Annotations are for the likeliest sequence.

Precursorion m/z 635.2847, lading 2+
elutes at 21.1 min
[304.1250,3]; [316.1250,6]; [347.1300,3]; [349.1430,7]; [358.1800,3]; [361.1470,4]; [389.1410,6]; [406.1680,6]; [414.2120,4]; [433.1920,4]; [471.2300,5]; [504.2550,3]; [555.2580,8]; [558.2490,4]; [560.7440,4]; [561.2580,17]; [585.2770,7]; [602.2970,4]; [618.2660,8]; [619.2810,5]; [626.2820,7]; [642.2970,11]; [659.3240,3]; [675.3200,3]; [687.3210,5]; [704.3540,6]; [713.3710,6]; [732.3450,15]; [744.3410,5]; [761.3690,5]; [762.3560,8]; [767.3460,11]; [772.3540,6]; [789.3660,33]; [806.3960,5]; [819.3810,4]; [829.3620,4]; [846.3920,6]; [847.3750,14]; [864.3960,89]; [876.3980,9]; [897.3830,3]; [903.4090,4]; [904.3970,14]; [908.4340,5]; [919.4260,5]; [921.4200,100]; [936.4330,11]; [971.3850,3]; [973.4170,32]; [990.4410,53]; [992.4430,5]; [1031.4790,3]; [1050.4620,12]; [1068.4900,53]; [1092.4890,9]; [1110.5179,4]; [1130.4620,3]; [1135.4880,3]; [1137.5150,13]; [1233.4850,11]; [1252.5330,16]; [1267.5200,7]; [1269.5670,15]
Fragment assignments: 767.3460 y8 | 864.3960 y9 | 921.4200 y10 | 1068.4900 y11 | 349.1430 b3 | 406.1680 b4 | 762.3560 b7 | 819.3810 b8 | 876.3980 b9 | 990.4410 b10 | 1137.5150 b11 | 619.2810 y7-NH3 | 847.3750 y9-NH3 | 904.3970 y10-NH3 | 389.1410 b4-NH3 | 744.3410 b7-H2O | 973.4170 b10-NH3 | 560.7440 b11-NH3++ | 626.2820 parent-H2O++ | 1269.5670 parent | 414.2120 int GPMK | 433.1920 int FGPM | 471.2300 int PMKGG | 585.2770 int PMKGGN
Candidate: SNFGPMKGGNFGG [very high, 99%]
Mods: none | Molecular formula: C55H80N16O17S | Monoisotopic mass: 1268.5608 Da | Error: -4.7 ppm | Measured neutral mass: 1268.555 Da | Stretches of unproven order: S1-N2, M6-K7

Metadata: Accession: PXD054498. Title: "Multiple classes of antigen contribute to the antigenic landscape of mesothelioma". Sampled organism(s): Homo sapiens. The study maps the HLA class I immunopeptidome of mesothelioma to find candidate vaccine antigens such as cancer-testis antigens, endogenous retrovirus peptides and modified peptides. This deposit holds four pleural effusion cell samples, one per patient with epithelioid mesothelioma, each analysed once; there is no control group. The sample: material: pleural effusion cells; clinical group: epithelioid malignant pleural mesothelioma; extract: HLA class I peptides (W6/32 immunoprecipitation). Digestion: none; peptides measured without protease treatment. Which instrument? Bruker Daltonics timsTOF series.